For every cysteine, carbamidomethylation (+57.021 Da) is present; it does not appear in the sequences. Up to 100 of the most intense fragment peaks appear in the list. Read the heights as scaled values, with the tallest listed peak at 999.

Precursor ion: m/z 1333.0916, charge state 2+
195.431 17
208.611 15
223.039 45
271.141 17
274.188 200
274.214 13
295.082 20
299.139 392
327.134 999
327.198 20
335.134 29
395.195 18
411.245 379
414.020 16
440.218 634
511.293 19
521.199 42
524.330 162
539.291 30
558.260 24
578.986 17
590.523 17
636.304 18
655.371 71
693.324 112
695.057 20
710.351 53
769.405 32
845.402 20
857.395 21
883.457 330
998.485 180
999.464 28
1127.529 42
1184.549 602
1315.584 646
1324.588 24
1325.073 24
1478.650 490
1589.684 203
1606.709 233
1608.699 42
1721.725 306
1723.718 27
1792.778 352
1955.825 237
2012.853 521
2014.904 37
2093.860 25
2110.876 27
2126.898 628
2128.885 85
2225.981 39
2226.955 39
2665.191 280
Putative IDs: {"YYLVNGYADQYMGEDNNMLHVR": 0.99}
Elemental formula: C117H169N31O37S2
From protein: Copper-containing nitrite reductase (aniA, A0A060HSA2)
Position in protein: 212-233
Precursor neutral mass: 2664.169 Da
Residues the ladder does not order: V21-R22
Matched peaks: 271.141 = int(VNG) | 274.188 = y2+ | 299.139 = a2+ | 327.134 = b2+ | 335.134 = int(NGY) | 411.245 = y3+ | 440.218 = b3+ | 511.293 = a4+ | 524.330 = y4+ | 539.291 = b4+ | 636.304 = b5-NH3+ | 655.371 = y5+ | 693.324 = b6-NH3+ | 710.351 = b6+ | 769.405 = y6+ | 883.457 = y7+ | 998.485 = y8+ | 1127.529 = y9+ | 1184.549 = y10+ | 1315.584 = y11+ | 1324.588 = p-NH3++ | 1478.650 = y12+ | 1589.684 = y13-NH3+ | 1606.709 = y13+ | 1721.725 = y14+ | 1792.778 = y15+ | 1955.825 = y16+ | 2012.853 = y17+ | 2126.898 = y18+ | 2225.981 = y19+ | 2665.191 = p+

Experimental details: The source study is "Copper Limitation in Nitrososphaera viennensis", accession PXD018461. Material from Nitrososphaera viennensis EN76 was analysed. Experimental condition: strain: EN76; material: cells; treatment: copper limitation (TETA chelator); time: 13 days; extract: TRIzol protein extract. Peptides were produced with trypsin as the protease. Analysis was carried out on Q Exactive Plus. Multiply charged fragments may be listed at their singly charged m/z, since the data were charge-deconvoluted.